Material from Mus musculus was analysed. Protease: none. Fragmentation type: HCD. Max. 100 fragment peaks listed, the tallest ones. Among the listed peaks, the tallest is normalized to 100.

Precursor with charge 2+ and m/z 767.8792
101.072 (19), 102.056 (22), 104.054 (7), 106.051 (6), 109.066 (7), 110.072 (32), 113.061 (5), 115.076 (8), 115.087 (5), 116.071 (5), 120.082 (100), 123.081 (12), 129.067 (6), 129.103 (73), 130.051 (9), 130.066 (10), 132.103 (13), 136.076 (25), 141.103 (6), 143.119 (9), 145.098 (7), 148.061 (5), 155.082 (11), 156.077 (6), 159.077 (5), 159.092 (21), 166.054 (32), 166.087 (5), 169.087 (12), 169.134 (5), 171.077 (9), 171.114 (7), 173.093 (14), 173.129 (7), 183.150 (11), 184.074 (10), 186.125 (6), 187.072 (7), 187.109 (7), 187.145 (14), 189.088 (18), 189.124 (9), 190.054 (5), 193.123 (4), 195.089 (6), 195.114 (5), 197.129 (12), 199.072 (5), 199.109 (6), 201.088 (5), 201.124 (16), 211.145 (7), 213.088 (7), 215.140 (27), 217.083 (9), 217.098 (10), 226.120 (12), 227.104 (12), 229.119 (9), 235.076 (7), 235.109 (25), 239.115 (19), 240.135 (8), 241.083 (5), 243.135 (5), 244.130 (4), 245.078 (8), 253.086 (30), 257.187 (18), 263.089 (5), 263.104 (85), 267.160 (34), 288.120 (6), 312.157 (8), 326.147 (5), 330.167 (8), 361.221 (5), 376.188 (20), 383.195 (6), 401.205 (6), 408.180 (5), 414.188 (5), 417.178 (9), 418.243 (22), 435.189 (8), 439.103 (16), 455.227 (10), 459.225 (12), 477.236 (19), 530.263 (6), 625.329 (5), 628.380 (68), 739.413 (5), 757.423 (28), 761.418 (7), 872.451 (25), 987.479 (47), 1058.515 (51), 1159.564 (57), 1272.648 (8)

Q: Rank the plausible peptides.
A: FDITADDEPLGRVS
Confidence: high, 99%

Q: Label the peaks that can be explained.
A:
102.06	imm. E
106.05	y1
120.08	imm. F
187.11	y2-H2O
235.11	a2
263.10	b2
288.12	int(TAD)
312.16	int(DIT-H2O)
330.17	int(DIT)
361.22	y3
376.19	b3
401.21	int(DITA)
418.24	y4
459.23	b4-H2O
477.24	b4
530.26	b5-H2O
628.38	y6
739.41	y7-H2O
757.42	y7
872.45	y8
987.48	y9
1058.52	y10
1159.56	y11
1272.65	y12

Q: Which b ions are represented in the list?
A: b2, b3 and b4.